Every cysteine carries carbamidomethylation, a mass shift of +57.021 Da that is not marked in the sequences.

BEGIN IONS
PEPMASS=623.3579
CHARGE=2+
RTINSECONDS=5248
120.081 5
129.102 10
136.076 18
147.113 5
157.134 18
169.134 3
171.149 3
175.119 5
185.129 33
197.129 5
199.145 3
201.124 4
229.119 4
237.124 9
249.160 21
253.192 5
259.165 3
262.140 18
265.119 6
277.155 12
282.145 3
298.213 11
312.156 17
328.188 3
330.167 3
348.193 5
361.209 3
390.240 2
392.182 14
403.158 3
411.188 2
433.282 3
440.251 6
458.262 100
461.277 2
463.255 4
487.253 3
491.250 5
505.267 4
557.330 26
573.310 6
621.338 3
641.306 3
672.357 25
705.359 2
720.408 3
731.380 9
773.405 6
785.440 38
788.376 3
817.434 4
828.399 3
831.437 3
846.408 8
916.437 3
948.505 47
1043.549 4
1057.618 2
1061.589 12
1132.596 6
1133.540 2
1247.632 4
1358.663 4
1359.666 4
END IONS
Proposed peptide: LAIYLDVPVDK
How sure: 99%
Chemical formula: C59H96N12O17 | Matched intensity: 77% | Cleavages seen: 9 of 10 | Neutral mass: 1244.701 Da | Specificity: one end was not made by the enzyme
Peak assignments:
* 129.10 = y1-H2O
* 136.08 = Y immonium
* 147.11 = y1
* 157.13 = a2
* 169.13 = int(VP-CO)
* 185.13 = b2
* 197.13 = int(VP)
* 201.12 = int(LD-CO)
* 229.12 = int(LD)
* 249.16 = int(IY-CO)
* 262.14 = y2
* 277.16 = int(IY)
* 298.21 = b3
* 312.16 = int(DVP)
* 328.19 = int(LDV)
* 348.19 = int(AIY)
* 361.21 = y3
* 390.24 = int(IYL)
* 392.18 = int(YLD)
* 433.28 = a4
* 440.25 = y4-H2O
* 458.26 = y4
* 461.28 = b4
* 491.25 = int(YLDV)
* 505.27 = int(IYLD)
* 557.33 = y5
* 672.36 = y6
* 785.44 = y7
* 948.51 = y8
* 1061.59 = y9

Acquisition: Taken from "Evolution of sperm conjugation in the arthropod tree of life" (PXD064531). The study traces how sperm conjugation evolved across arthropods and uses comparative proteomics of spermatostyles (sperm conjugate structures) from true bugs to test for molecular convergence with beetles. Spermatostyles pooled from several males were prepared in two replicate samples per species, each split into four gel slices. Protease for the digest: trypsin. Measurements were performed with Orbitrap Fusion Lumos as the instrument.